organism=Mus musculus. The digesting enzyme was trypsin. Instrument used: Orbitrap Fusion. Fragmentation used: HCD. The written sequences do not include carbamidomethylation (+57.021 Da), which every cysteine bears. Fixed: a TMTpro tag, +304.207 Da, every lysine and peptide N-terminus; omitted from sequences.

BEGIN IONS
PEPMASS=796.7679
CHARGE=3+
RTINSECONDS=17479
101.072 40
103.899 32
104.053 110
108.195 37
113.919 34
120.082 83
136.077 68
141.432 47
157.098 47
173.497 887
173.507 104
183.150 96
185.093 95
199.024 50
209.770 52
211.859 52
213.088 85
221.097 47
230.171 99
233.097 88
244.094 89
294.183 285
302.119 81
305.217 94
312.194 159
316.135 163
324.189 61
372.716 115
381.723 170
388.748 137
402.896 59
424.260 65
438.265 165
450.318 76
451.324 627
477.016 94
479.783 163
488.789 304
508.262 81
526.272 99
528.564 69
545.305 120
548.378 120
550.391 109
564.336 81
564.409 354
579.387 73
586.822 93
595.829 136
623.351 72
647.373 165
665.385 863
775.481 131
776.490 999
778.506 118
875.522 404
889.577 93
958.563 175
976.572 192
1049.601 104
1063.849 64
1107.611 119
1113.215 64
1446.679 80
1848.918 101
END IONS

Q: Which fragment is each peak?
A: {"451.324": "y1 +K", "564.409": "y2 +L", "776.490": "y4 +PD", "388.748": "y4++", "889.577": "y5 +L", "1049.601": "y6 +C", "564.336": "b3 +STA", "665.385": "b4 +T", "875.522": "b6 +PL", "976.572": "b7 +T", "1107.611": "b8 +M", "647.373": "b4-H2O", "958.563": "b7-H2O", "185.093": "int PD-CO", "213.088": "int PD", "233.097": "int TM", "294.183": "int TPL-H2O", "312.194": "int TPL", "104.053": "immonium M", "305.217": "cleaved tag"}

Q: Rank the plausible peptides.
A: STATPLTMTMCLPDLK (0.99)

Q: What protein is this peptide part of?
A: GDP-fucose protein O-fucosyltransferase 1 (Pofut1, Q91ZW2), residues 278 to 293.

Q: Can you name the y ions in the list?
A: y1, y2, y4, y5 and y6.